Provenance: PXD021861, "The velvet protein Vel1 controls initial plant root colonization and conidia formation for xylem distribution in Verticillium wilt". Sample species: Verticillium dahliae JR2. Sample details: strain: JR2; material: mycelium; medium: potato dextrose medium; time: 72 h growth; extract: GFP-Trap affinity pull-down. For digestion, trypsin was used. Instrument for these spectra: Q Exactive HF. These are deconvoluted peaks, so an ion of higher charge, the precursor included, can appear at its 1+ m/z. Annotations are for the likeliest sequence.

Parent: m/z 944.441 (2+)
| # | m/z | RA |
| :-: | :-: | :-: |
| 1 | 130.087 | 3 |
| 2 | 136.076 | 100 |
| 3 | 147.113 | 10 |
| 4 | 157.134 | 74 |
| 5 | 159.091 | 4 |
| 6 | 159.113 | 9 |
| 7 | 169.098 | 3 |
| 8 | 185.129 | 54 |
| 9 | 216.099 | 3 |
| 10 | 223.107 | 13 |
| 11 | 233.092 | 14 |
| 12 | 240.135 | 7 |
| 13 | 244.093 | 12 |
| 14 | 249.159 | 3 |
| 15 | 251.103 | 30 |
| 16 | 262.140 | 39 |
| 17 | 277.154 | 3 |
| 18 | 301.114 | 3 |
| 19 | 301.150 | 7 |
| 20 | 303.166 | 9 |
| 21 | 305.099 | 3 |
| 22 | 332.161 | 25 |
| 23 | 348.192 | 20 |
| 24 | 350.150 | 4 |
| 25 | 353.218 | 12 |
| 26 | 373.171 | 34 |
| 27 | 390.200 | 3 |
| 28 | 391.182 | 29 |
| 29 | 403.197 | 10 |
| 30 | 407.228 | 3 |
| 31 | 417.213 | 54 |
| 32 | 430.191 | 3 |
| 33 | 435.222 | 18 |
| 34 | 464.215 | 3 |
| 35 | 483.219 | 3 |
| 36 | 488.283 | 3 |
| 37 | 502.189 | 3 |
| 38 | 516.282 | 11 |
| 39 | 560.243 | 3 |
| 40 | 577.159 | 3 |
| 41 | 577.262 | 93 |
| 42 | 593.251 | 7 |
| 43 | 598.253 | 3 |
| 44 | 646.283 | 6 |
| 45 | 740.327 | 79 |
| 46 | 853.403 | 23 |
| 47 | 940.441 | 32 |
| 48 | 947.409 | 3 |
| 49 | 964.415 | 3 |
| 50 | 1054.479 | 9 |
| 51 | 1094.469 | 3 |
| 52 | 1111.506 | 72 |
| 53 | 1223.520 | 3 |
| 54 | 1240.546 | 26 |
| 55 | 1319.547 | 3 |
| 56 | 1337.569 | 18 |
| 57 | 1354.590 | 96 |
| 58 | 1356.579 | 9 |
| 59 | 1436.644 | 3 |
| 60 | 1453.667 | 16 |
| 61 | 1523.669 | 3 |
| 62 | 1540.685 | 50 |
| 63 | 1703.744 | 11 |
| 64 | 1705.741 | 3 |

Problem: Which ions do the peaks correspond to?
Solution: {"130.087": "y1-NH3", "136.076": "Imm-Y", "147.113": "y1", "157.134": "a2", "159.091": "Imm-W", "185.129": "b2", "216.099": "int(NE-CO)", "223.107": "int(YS-CO)", "233.092": "int(YS-H2O)", "244.093": "int(NE)", "249.159": "int(IY-CO)", "251.103": "int(YS)", "262.140": "y2", "277.154": "int(IY)", "301.114": "int(NEG)", "301.150": "int(SVN)", "348.192": "b3", "350.150": "int(YW)", "373.171": "y3-H2O", "391.182": "y3", "407.228": "a4", "417.213": "b4-H2O", "430.191": "int(SVNE)", "435.222": "b4", "464.215": "int(YSVN)", "516.282": "b5-H2O", "577.262": "y4", "740.327": "y5", "853.403": "y6", "940.441": "y7", "1054.479": "y8", "1094.469": "y9-NH3", "1111.506": "y9", "1223.520": "y10-NH3", "1240.546": "y10", "1337.569": "y11-NH3", "1354.590": "y11", "1436.644": "y12-NH3", "1453.667": "y12", "1523.669": "y13-NH3", "1540.685": "y13", "1703.744": "y14"}

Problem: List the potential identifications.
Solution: AIYSVNEGNSLYWEDK, very strong, 99%

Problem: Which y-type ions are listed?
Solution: y1, y2, y3, y4, y5, y6, y7, y8, y9, y10, y11, y12, y13 and y14.